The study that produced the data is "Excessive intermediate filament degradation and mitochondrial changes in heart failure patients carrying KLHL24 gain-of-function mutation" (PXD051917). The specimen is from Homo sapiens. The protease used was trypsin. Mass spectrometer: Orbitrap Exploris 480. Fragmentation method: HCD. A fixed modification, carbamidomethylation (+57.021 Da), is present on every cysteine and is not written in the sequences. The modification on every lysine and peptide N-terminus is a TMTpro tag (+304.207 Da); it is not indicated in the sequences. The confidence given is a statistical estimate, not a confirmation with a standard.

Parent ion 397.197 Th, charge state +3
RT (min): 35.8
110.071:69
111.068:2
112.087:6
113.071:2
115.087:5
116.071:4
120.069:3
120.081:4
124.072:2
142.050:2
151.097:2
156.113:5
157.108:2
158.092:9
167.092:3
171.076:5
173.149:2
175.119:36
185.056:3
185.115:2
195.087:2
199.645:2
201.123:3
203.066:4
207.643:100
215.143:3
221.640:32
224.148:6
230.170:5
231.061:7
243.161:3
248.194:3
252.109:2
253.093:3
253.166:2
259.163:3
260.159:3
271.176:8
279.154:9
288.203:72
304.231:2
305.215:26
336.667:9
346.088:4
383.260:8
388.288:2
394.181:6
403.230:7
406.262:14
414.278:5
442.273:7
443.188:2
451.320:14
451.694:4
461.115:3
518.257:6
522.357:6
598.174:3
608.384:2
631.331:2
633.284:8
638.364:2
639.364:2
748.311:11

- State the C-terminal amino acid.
  The residue is arginine (R).

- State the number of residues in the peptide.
  7 residues in total.

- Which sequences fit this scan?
  HDDDDIR
Match confidence: 0.99

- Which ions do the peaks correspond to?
  110.071  imm. H
112.087  imm. R-NH3
157.108  y1-H2O
158.092  y1-NH3
175.119  y1
203.066  DD-CO internal
221.640  b1(2+)
231.061  DD internal
271.176  y2-NH3
279.154  b2(2+)
288.203  y2
305.215  whole tag
336.667  b3(2+)
346.088  DDD internal
394.181  b4(2+)
403.230  y3
414.278  a1
442.273  b1
451.694  b5(2+)
461.115  DDDD internal
518.257  y4
633.284  y5
748.311  y6

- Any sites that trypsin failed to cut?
  Missed cleavages: none.